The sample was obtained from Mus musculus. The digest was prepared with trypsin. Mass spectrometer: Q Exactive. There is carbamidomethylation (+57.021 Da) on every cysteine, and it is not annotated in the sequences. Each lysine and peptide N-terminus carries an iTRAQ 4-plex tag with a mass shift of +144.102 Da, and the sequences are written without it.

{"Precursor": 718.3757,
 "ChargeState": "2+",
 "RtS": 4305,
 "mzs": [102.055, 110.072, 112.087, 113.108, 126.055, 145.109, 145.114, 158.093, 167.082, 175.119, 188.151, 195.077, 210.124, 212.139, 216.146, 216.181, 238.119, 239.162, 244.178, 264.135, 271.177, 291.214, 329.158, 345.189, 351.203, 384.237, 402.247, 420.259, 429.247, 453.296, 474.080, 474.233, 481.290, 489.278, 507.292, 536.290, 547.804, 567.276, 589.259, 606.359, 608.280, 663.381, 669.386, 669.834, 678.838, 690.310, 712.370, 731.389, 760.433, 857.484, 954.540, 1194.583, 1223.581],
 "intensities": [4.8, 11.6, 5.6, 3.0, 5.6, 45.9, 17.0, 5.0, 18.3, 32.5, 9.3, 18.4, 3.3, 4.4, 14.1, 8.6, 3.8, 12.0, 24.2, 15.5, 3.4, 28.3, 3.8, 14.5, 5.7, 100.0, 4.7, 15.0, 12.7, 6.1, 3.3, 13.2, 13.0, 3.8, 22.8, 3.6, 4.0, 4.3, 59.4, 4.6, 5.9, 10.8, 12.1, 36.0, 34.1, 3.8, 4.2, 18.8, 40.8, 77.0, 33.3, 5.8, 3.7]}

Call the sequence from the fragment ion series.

Precursor neutral mass is 1434.737 Da (m/z 718.3757, charge state 2+).

y ladder, read from the C-terminal end, beginning with water plus a proton (19.018):
y1 291.214: +272.196 = K(+144.10)
y2 420.259: +129.045 = E
y3 507.292: +87.033 = S
y4 606.359: +99.067 = V
y5 663.381: +57.022 = G
y6 760.433: +97.052 = P
y7 857.484: +97.051 = P
y8 954.540: +97.056 = P
Subtract the last y ion from the whole peptide (MH+): 481.20 = a stretch of undetermined residues

From these steps alone: [481.20]PPPGVSEK.

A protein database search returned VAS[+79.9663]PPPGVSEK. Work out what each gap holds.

481.20: [+144.1021]-VAS[+79.9663], 481.206 by calculation
The whole peptide comes to 1434.736 Da, against 1434.737 measured.

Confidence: confident, 99%
Identified fragments: imm(E) 102.055; cleaved tag 145.109; a1 216.181; b1 244.178; y1 291.214; internal PPGV 351.203; b3-H3PO4 384.237; y2-H2O 402.247; y2 420.259; y7(2+) 429.247; b4-H3PO4 481.290; y3-H2O 489.278; y3 507.292; y10-H3PO4(2+) 547.804; internal PPGVSE 567.276; y4 606.359; y5 663.381; precursor-H3PO4(2+) 669.386; y6 760.433; y7 857.484; y8 954.540